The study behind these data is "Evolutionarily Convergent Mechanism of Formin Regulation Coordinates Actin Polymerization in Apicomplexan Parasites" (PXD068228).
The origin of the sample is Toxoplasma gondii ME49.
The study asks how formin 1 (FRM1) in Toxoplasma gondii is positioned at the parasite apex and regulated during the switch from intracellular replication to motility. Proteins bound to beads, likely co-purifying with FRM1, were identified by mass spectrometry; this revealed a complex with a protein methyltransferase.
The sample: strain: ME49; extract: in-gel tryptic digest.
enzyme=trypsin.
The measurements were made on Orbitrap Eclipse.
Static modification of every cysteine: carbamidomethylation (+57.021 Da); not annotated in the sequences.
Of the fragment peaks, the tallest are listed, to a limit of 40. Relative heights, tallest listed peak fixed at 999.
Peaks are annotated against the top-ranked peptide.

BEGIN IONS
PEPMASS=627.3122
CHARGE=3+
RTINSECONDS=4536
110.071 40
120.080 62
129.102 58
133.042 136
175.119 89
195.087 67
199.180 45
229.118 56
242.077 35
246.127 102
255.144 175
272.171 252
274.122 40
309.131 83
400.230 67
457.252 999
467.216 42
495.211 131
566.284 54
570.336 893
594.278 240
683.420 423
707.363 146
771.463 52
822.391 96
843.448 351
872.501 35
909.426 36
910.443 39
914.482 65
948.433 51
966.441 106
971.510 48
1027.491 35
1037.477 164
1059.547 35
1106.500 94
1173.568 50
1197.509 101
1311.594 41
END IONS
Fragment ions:
175.119: y1 +R
272.171: y2 +P
400.230: y3 +Q
457.252: y4 +G
570.336: y5 +L
683.420: y6 +L
843.448: y7 +C
914.482: y8 +A
971.510: y9 +G
1173.568: y11 +DS
195.087: b2 +GH
309.131: b3 +N
495.211: b4 +W
594.278: b5 +V
707.363: b6 +I
822.391: b7 +D
909.426: b8 +S
966.441: b9 +G
1037.477: b10 +A
1197.509: b11 +C
255.144: y2-17
948.433: b9-18
467.216: a4
566.284: a5
229.118: ID internal
246.127: CL-28 internal
274.122: CL internal
110.071: immonium H
133.042: immonium C(cam)
Candidate: GHNWVIDSGACLLGQPR
Reliability: 0.99
Other candidates: none close
Chemical formula: C81H126N26O24S; Mass error: -0.6 ppm; Matched intensity: 91%; Residues the ladder does not order: G1-H2